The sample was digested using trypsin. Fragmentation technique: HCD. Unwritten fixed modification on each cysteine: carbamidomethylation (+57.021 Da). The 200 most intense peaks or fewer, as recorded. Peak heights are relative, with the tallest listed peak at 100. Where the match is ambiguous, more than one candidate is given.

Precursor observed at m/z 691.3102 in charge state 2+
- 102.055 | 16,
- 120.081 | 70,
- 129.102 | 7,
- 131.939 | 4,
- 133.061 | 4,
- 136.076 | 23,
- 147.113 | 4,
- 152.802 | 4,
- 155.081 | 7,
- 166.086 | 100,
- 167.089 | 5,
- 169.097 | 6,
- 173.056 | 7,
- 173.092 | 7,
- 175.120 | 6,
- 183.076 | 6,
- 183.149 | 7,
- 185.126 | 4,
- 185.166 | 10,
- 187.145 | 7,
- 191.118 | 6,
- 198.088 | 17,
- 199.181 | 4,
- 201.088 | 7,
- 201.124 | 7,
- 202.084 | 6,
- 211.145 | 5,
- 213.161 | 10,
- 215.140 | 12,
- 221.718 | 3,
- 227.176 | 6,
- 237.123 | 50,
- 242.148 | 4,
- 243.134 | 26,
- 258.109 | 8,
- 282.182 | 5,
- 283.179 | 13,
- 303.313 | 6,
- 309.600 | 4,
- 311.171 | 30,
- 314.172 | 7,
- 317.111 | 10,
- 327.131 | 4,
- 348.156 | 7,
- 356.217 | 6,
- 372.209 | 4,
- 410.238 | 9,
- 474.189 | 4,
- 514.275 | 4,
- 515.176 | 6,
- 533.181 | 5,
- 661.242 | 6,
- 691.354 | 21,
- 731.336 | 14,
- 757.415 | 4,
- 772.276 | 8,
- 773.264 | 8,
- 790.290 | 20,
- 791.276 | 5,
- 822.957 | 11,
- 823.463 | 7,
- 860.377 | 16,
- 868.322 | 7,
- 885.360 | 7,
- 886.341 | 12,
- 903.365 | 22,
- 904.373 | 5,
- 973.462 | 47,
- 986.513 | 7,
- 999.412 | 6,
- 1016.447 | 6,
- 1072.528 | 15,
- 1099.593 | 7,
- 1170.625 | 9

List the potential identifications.
SNDSEQELLEAF - 0.99

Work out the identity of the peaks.
166.086 y1, 237.123 y2, 202.084 b2, 317.111 b3, 533.181 b5, 661.242 b6, 790.290 b7, 903.365 b8, 1016.447 b9, 348.156 y3-H2O, 515.176 b5-H2O, 772.276 b7-H2O, 773.264 b7-NH3, 885.360 b8-H2O, 886.341 b8-NH3, 999.412 b9-NH3, 173.092 int(EA-CO), 183.076 int(EA-H2O), 199.181 int(LL-CO), 201.088 int(EA), 215.140 int(EL-CO), 227.176 int(LL), 243.134 int(EL), 258.109 int(EQ), 314.172 int(LEA), 356.217 int(ELL), 102.055 imm. E, 120.081 imm. F, 167.089 y1 isotope, 904.373 b8 isotope